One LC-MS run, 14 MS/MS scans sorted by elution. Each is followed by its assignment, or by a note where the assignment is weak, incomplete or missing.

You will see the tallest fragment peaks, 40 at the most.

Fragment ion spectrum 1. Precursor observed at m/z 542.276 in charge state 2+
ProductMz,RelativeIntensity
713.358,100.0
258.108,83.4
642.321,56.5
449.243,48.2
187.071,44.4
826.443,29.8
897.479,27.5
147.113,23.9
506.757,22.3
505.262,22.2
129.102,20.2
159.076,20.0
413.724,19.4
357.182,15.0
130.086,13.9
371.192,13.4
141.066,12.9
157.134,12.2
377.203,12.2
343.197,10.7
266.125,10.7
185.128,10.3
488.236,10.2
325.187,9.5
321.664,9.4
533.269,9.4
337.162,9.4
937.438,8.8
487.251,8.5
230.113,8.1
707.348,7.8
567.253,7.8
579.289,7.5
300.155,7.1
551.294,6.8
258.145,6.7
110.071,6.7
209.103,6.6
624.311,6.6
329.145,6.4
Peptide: ADALAHQTEK
ID confidence: 0.99
Not ruled out: none close
Modifications: none
Matched intensity: 95%
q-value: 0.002
Measured neutral mass: 1082.537 Da
Cleavage: one end was not made by the enzyme
Order not fixed by the main ion series: T8-E9
Matched peaks:
m/z 147.113: y1
m/z 377.203: y3
m/z 505.262: y4
m/z 642.321: y5
m/z 321.664: y5^2
m/z 713.358: y6
m/z 357.182: y6^2
m/z 826.443: y7
m/z 413.724: y7^2
m/z 897.479: y8
m/z 449.243: y8^2
m/z 506.757: y9^2
m/z 187.071: b2
m/z 258.108: b3
m/z 371.192: b4
m/z 579.289: b6
m/z 707.348: b7
m/z 937.438: b9
m/z 129.102: y1-H2O
m/z 130.086: y1-NH3
m/z 258.145: y2-H2O
m/z 487.251: y4-H2O
m/z 488.236: y4-NH3
m/z 624.311: y5-H2O
m/z 159.076: a2
m/z 230.113: a3
m/z 343.197: a4
m/z 551.294: a6
m/z 533.269: p-H2O^2
m/z 157.134: int AL-CO
m/z 185.128: int AL
m/z 209.103: int AH
m/z 266.125: int HQ
m/z 300.155: int DAL
m/z 337.162: int AHQ
m/z 110.071: immonium H

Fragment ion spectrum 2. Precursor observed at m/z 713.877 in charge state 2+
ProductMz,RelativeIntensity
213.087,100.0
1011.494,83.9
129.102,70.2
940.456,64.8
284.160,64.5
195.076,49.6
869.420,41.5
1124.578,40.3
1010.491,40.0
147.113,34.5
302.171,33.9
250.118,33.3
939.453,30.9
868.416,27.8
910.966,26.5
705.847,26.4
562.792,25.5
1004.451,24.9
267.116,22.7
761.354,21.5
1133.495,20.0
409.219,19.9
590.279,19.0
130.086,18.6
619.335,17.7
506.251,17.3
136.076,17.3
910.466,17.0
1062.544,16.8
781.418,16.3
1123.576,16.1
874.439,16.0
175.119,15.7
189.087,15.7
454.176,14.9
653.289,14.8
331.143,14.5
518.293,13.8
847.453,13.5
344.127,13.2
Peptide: STILAASKEDFSR via the M+2 peak
ID confidence: 0.99
Not ruled out: none close
Modifications: none
Matched intensity: 43%
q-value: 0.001
Measured neutral mass: 1425.739 Da (M+2 peak)
Order not fixed by the main ion series: S1-T2, S7-K8, E9-D10, F11-S12
Matched peaks:
m/z 175.119: y1
m/z 409.219: y3
m/z 653.289: y5
m/z 868.416: y7
m/z 939.453: y8
m/z 1010.491: y9
m/z 1123.576: y10
m/z 189.087: b2
m/z 302.171: b3
m/z 284.160: b3-H2O
m/z 869.420: y7 13C
m/z 940.456: y8 13C
m/z 1011.494: y9 13C
m/z 1124.578: y10 13C

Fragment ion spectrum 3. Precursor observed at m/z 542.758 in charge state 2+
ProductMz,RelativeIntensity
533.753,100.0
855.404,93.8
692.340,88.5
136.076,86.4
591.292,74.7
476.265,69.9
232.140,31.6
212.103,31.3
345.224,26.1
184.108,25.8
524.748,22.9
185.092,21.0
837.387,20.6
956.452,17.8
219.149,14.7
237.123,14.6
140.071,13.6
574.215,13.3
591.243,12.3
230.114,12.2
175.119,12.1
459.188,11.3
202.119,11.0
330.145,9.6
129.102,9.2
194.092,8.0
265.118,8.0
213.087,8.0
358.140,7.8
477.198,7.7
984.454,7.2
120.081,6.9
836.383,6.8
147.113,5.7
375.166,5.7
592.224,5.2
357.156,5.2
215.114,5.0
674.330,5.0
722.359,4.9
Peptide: QTYTDMLGR
ID confidence: 0.99
Not ruled out: none close
Modifications: none
Matched intensity: 79%
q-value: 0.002
Measured neutral mass: 1083.501 Da
Cleavage: one end was not made by the enzyme
Order not fixed by the main ion series: none
Matched peaks:
m/z 175.119: y1
m/z 232.140: y2
m/z 345.224: y3
m/z 476.265: y4
m/z 591.292: y5
m/z 692.340: y6
m/z 855.404: y7
m/z 956.452: y8
m/z 230.114: b2
m/z 215.114: y2-NH3
m/z 674.330: y6-H2O
m/z 837.387: y7-H2O
m/z 212.103: b2-H2O
m/z 213.087: b2-NH3
m/z 375.166: b3-H2O
m/z 477.198: b4-NH3
m/z 591.243: b5-H2O
m/z 592.224: b5-NH3
m/z 202.119: a2
m/z 533.753: p-H2O^2
m/z 237.123: int TY-CO
m/z 265.118: int TY
m/z 136.076: immonium Y

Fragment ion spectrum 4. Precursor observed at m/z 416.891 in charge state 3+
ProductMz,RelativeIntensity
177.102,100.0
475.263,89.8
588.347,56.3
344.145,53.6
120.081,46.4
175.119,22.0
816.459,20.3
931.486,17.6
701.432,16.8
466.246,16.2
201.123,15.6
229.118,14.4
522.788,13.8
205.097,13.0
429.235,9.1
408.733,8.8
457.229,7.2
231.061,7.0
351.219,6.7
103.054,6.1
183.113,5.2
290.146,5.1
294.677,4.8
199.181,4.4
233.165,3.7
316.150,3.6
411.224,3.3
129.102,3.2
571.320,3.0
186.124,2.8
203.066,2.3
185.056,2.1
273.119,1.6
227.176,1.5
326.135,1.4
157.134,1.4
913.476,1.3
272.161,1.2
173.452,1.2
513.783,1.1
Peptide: GFLDDLIGKDR
ID confidence: 0.99
Not ruled out: none close
Modifications: none
Matched intensity: 93%
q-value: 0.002
Measured neutral mass: 1247.651 Da
Cleavage: one end was not made by the enzyme
Order not fixed by the main ion series: G1-F2, G8-K9
Matched peaks:
m/z 175.119: y1
m/z 290.146: y2
m/z 475.263: y4
m/z 588.347: y5
m/z 294.677: y5^2
m/z 701.432: y6
m/z 351.219: y6^2
m/z 816.459: y7
m/z 408.733: y7^2
m/z 931.486: y8
m/z 466.246: y8^2
m/z 522.788: y9^2
m/z 205.097: b2
m/z 273.119: y2-NH3
m/z 571.320: y5-NH3
m/z 913.476: y8-H2O
m/z 513.783: y9-H2O^2
m/z 177.102: a2
m/z 186.124: int GK
m/z 199.181: int LI-CO
m/z 201.123: int LD-CO
m/z 203.066: int DD-CO
m/z 227.176: int LI
m/z 229.118: int LD
m/z 231.061: int DD
m/z 344.145: int LDD
m/z 457.229: int LDDL
m/z 120.081: immonium F

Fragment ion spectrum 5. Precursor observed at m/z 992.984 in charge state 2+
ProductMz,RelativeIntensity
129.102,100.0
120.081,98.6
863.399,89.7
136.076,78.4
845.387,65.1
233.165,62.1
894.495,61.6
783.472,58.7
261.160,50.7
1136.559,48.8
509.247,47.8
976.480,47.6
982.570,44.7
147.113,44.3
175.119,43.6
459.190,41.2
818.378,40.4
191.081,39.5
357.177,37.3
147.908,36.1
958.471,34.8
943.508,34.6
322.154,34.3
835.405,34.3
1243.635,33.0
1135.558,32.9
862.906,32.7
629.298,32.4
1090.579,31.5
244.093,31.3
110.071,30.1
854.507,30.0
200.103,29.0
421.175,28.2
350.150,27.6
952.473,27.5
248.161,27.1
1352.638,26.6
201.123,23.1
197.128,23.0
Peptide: LFAQSYVDKYFENMTK via the M+1 peak
ID confidence: 0.35
Not ruled out: none close
Measured neutral mass: 1983.953 Da (M+1 peak)
Matched peaks:
m/z 147.113: y1
m/z 248.161: y2
m/z 261.160: b2
m/z 129.102: y1-H2O
m/z 629.298: y10-NH3^2
m/z 818.378: y13-NH3^2
m/z 233.165: a2
m/z 120.081: immonium F
m/z 136.076: immonium Y

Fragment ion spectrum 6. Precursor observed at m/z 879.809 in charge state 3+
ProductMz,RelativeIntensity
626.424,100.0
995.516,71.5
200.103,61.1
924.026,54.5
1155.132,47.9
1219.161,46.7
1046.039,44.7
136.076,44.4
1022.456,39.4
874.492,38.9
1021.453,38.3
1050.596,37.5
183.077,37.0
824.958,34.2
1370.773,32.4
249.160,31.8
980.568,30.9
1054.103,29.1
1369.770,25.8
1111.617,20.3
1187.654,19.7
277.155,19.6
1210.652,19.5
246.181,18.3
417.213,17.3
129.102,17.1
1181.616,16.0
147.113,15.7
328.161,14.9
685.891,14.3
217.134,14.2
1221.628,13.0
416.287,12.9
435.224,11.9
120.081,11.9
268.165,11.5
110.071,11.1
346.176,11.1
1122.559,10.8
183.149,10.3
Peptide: AQQSDFIVVGRPIYYSADPLGIVK via the M+1 peak
ID confidence: 0.99
Not ruled out: none close
Modifications: none
Matched intensity: 62%
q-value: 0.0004
Measured neutral mass: 2636.405 Da (M+1 peak)
Order not fixed by the main ion series: A1-Q2, G10-D18, P19-L20, G21-I22
Matched peaks:
m/z 147.113: y1
m/z 246.181: y2
m/z 416.287: y4
m/z 626.424: y6
m/z 824.958: y15^2
m/z 874.492: y16^2
m/z 924.026: y17^2
m/z 980.568: y18^2
m/z 1054.103: y19^2
m/z 1111.617: y20^2
m/z 1155.132: y21^2
m/z 1219.161: y22^2
m/z 200.103: b2
m/z 328.161: b3
m/z 129.102: y1-H2O
m/z 1210.652: y22-NH3^2
m/z 183.077: b2-NH3
m/z 249.160: int IY-CO
m/z 268.165: int PLG
m/z 277.155: int IY
m/z 120.081: immonium F
m/z 136.076: immonium Y

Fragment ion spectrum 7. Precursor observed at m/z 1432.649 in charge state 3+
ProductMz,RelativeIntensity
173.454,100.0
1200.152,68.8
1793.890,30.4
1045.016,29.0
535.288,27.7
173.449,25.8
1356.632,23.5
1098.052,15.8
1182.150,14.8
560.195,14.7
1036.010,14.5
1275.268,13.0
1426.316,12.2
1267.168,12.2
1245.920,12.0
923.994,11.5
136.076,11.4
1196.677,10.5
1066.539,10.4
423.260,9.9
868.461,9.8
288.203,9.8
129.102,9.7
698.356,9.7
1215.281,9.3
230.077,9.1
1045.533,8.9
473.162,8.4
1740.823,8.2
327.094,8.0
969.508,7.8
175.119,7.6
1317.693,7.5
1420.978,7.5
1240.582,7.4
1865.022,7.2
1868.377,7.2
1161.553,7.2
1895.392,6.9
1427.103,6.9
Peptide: NDNESPASPTSHNINMEFDGASFKFDMDKVTGISGMYLK via the M+1 peak
ID confidence: 0.90
Not ruled out: none close
Modifications: none
Matched intensity: 25%
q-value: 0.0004
Measured neutral mass: 4294.925 Da (M+1 peak)
Order not fixed by the main ion series: N1-D2, N3-E4, P6-S8, P9-D19, G20-D26, M27-D28, K29-V30, G32-I33, S34-M36, Y37-K39
Matched peaks:
m/z 423.260: y3
m/z 698.356: y6
m/z 868.461: y8
m/z 969.508: y9
m/z 1196.677: y11
m/z 1098.052: y20^2
m/z 1740.823: y31^2
m/z 1868.377: y34^2
m/z 230.077: b2
m/z 473.162: b4
m/z 560.195: b5
m/z 1427.103: b26^2
m/z 129.102: y1-H2O
m/z 327.094: b3-NH3
m/z 1426.316: p-H2O^3
m/z 136.076: immonium Y

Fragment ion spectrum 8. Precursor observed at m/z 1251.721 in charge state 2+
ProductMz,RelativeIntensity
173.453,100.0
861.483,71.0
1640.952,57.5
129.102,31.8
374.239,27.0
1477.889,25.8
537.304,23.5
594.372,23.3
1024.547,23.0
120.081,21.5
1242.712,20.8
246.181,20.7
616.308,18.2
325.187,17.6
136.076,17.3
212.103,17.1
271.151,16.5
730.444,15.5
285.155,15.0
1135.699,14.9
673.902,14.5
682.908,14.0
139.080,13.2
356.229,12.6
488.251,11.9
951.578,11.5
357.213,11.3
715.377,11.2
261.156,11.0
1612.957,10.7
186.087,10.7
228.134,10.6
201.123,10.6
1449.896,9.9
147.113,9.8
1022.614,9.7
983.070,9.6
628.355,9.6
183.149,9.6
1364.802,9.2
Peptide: NRPLLPFIALQTLYPNLYQVK via the M+1 peak
ID confidence: 0.50
Not ruled out: NRPILPFIALQTLYPNLYQVK via the M+1 peak - 0.50
Measured neutral mass: 2501.427 Da (M+1 peak)
Matched peaks, assuming the first:
m/z 147.113: y1
m/z 246.181: y2
m/z 374.239: y3
m/z 537.304: y4
m/z 861.483: y7
m/z 1024.547: y8
m/z 271.151: b2
m/z 594.372: b5
m/z 951.578: b8
m/z 1022.614: b9
m/z 1135.699: b10
m/z 1364.802: b12
m/z 682.908: b12^2
m/z 1477.889: b13
m/z 1640.952: b14
m/z 983.070: b17^2
m/z 129.102: y1-H2O
m/z 356.229: y3-H2O
m/z 357.213: y3-NH3
m/z 673.902: b12-H2O^2
m/z 730.444: b13-H2O^2
m/z 1449.896: a13
m/z 1612.957: a14
m/z 1242.712: p-NH3^2
m/z 212.103: int PN
m/z 228.134: int NL
m/z 325.187: int PNL
m/z 488.251: int LYPN
m/z 616.308: int PNLYQ
m/z 715.377: int PNLYQV
m/z 120.081: immonium F
m/z 136.076: immonium Y

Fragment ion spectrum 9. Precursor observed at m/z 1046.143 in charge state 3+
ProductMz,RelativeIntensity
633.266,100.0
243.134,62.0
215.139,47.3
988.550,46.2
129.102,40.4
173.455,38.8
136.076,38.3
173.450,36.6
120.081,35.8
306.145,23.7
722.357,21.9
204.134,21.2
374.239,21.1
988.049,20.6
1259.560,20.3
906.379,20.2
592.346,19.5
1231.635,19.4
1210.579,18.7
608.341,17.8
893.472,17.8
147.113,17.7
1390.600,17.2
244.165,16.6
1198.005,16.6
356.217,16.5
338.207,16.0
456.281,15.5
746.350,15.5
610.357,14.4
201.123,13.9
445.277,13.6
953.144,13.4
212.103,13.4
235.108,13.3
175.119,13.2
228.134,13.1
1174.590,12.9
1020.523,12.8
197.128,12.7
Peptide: ELIANSIETMMNAHMLDAMIC[+57.0215]IPNC[+57.0215]DK via the M+1 peak
ID confidence: 0.90
Not ruled out: none close
Modifications: carbamidomethylation on C21 and carbamidomethylation on C25
Matched intensity: 38%
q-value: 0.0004
Measured neutral mass: 3135.407 Da (M+1 peak)
Order not fixed by the main ion series: E1-L2, A4-I7, E8-I20, P23-D26
Matched peaks:
m/z 147.113: y1
m/z 633.266: y5
m/z 746.350: y6
m/z 906.379: y7
m/z 1198.005: y20^2
m/z 1390.600: y24^2
m/z 243.134: b2
m/z 356.217: b3
m/z 129.102: y1-H2O
m/z 338.207: b3-H2O
m/z 215.139: a2

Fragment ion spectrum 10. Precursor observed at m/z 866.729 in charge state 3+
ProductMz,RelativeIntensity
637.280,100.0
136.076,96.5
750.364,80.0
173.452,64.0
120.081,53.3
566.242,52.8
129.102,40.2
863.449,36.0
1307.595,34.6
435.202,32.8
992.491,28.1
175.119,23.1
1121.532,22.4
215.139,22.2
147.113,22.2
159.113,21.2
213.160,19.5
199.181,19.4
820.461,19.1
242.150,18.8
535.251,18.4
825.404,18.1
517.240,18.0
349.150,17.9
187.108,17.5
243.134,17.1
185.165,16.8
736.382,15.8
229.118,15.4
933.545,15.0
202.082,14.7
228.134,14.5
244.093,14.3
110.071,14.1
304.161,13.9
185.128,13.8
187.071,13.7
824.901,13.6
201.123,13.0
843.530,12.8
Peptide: SVYNAYLMNSFGEEEILAMMER via the M+1 peak
ID confidence: 0.95
Not ruled out: none close
Modifications: none
Matched intensity: 67%
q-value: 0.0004
Measured neutral mass: 2597.165 Da (M+1 peak)
Order not fixed by the main ion series: S1-V2, Y3-A5, Y6-F11, G12-E13
Matched peaks:
m/z 175.119: y1
m/z 304.161: y2
m/z 435.202: y3
m/z 566.242: y4
m/z 637.280: y5
m/z 750.364: y6
m/z 863.449: y7
m/z 992.491: y8
m/z 1121.532: y9
m/z 1307.595: y11
m/z 187.108: b2
m/z 535.251: b5
m/z 517.240: b5-H2O
m/z 159.113: a2
m/z 185.128: int LA
m/z 187.071: int GE
m/z 202.082: int NS
m/z 215.139: int EI-CO
m/z 243.134: int EI
m/z 349.150: int YNA
m/z 120.081: immonium F
m/z 136.076: immonium Y

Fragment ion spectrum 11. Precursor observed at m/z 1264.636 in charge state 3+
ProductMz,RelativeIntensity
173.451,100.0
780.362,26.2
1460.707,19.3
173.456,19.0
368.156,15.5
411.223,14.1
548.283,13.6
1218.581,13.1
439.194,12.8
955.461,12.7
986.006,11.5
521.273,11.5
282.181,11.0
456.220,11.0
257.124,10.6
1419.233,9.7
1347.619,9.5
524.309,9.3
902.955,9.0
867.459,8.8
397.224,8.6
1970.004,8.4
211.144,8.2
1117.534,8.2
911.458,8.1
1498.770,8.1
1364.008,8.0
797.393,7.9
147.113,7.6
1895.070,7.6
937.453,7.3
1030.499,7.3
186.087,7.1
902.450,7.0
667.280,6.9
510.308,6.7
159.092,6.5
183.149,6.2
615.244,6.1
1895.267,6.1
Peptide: QGAQAGGNIGTPLAELSAN[+0.9840]APIWILETSSFTFHYTK
ID confidence: 0.85
Not ruled out: QGAQAGGNIGTPLAELSANAPIWILETSSFTFHYTK via the M+1 peak - 0.05
Modifications: deamidation on N19
Matched intensity: 58%
Measured neutral mass: 3790.886 Da
Order not fixed by the main ion series: Q1-G2, Q4-A5, G6-I9, G10-T11, P12-A20, P21-I24, S29-F32, Y34-T35
Matched peaks, assuming the first:
m/z 147.113: y1
m/z 411.223: y3
m/z 548.283: y4
m/z 1030.499: y8
m/z 1117.534: y9
m/z 1218.581: y10
m/z 1347.619: y11
m/z 1460.707: y12
m/z 1970.004: y16
m/z 1419.233: y25^2
m/z 186.087: b2
m/z 257.124: b3
m/z 456.220: b5
m/z 797.393: b9
m/z 955.461: b11
m/z 368.156: b4-NH3
m/z 439.194: b5-NH3
m/z 667.280: b8-NH3
m/z 780.362: b9-NH3
m/z 937.453: b11-H2O
m/z 183.149: int PL-CO
m/z 211.144: int PL
m/z 282.181: int PLA
m/z 397.224: int PIW
m/z 510.308: int PIWI
m/z 524.309: int PLAEL
m/z 159.092: immonium W

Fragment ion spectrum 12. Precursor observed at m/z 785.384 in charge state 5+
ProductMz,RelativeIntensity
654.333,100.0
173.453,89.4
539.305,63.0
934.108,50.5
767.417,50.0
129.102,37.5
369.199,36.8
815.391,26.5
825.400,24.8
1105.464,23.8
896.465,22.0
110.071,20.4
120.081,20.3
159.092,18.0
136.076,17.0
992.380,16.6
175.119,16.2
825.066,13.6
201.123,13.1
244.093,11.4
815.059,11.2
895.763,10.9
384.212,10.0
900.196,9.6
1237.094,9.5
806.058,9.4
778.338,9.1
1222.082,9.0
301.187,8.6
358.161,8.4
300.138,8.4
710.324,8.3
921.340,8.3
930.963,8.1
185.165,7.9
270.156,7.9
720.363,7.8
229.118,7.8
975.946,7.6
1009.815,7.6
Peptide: C[+39.9949]AIPDHDEALKWMSQALIHSGVIEDLNELDGIGHR
ID confidence: 0.35
Not ruled out: none close
Measured neutral mass: 3921.884 Da
Matched peaks:
m/z 175.119: y1
m/z 369.199: y3
m/z 539.305: y5
m/z 270.156: y5^2
m/z 654.333: y6
m/z 767.417: y7
m/z 384.212: y7^2
m/z 896.465: y8
m/z 930.963: y17^2
m/z 921.340: b8
m/z 992.380: b9
m/z 1105.464: b10
m/z 710.324: b12^2
m/z 1222.082: b22^2
m/z 815.059: b22^3
m/z 895.763: b24^3
m/z 934.108: b25^3
m/z 1009.815: b27^3
m/z 300.138: a3
m/z 201.123: int DL-CO
m/z 229.118: int DL
m/z 244.093: int NE
m/z 358.161: int IED
m/z 110.071: immonium H
m/z 159.092: immonium W
m/z 815.391: b22^3 13C

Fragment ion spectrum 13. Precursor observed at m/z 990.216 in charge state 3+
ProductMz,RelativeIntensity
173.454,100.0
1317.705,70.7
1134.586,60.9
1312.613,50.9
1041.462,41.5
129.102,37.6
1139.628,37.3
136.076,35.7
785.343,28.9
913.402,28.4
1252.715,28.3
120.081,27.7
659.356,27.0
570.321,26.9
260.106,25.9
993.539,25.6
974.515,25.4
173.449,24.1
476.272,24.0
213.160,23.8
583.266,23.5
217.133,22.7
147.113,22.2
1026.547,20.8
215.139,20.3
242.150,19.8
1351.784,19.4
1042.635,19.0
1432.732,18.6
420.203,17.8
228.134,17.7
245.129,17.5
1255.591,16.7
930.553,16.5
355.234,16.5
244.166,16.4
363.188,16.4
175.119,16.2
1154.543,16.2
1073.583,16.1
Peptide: IKEALDNLELIVLADPFVNEAAILTDK via the M+1 peak
ID confidence: 0.90
Not ruled out: none close
Modifications: none
Matched intensity: 37%
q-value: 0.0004
Measured neutral mass: 2967.626 Da (M+1 peak)
Order not fixed by the main ion series: I1-E9, L13-A14, P16-F17, N19-I23, T25-D26
Matched peaks:
m/z 147.113: y1
m/z 363.188: y3
m/z 476.272: y4
m/z 974.515: y9
m/z 1073.583: y10
m/z 1317.705: y12
m/z 659.356: y12^2
m/z 1432.732: y13
m/z 1026.547: b9
m/z 1139.628: b10
m/z 570.321: b10^2
m/z 1252.715: b11
m/z 1351.784: b12
m/z 129.102: y1-H2O
m/z 120.081: immonium F

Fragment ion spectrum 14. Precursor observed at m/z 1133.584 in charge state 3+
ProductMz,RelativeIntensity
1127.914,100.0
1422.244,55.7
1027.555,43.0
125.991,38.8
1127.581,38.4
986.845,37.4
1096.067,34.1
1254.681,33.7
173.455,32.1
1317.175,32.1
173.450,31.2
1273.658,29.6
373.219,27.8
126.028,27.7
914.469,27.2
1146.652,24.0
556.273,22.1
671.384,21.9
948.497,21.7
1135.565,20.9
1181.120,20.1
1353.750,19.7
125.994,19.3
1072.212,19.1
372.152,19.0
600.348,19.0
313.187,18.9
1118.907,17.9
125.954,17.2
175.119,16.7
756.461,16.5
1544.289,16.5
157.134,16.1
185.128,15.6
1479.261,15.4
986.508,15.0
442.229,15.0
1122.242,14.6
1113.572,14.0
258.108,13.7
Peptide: unidentified
Measured neutral mass: 3397.730 Da

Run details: The study's record names Sulfurospirillum multivorans and Sulfurospirillum cavolei NBRC 109482. Sample details: material: cells; extract: crude extract, short SDS gel cleanup. Proteins were cut into peptides with trypsin. Run on Orbitrap Fusion, fragmented with HCD.